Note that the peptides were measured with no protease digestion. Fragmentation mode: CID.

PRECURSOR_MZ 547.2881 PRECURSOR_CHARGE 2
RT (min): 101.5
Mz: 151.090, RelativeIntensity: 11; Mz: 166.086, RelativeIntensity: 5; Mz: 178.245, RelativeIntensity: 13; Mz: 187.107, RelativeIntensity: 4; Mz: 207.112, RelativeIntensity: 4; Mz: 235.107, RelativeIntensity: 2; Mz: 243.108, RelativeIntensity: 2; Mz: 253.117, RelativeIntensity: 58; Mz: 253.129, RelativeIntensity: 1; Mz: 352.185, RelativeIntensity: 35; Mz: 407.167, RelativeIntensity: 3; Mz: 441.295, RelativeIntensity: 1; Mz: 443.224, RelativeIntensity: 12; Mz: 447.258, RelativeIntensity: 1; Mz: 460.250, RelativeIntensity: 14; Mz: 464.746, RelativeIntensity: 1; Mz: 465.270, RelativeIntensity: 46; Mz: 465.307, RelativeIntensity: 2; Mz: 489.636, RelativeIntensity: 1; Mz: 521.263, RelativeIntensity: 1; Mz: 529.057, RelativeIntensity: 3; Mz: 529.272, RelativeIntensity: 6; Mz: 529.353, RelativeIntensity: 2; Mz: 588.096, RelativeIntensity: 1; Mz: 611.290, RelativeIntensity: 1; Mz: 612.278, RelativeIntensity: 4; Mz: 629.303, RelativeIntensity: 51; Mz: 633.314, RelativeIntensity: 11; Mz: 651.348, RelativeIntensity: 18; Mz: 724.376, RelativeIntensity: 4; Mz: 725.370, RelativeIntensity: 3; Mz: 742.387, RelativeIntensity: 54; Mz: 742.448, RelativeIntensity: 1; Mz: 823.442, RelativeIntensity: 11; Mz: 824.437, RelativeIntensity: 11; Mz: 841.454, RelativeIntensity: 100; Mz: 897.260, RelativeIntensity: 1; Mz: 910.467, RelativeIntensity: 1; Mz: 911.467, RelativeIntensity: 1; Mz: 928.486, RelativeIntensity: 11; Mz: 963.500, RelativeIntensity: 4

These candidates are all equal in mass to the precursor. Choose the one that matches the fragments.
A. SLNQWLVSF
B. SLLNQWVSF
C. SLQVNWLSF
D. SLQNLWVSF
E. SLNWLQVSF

Pick A, SLNQWLVSF. How many b and y ions match? 10 for A, 6 for B, 4 for C, 8 for D and 6 for E.

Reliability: very strong, 99%
Fragment assignments: 166.09 y1 | 187.11 internal VS | 235.11 y2-H2O | 243.11 internal NQ | 253.12 y2 | 352.19 y3 | 443.22 b4 | 447.26 y4-H2O | 465.27 y4 | 611.29 b5-H2O | 612.28 b5-NH3 | 629.30 b5 | 651.35 y5 | 724.38 b6-H2O | 742.39 b6 | 823.44 b7-H2O | 841.45 b7 | 911.47 b8-NH3 | 928.49 b8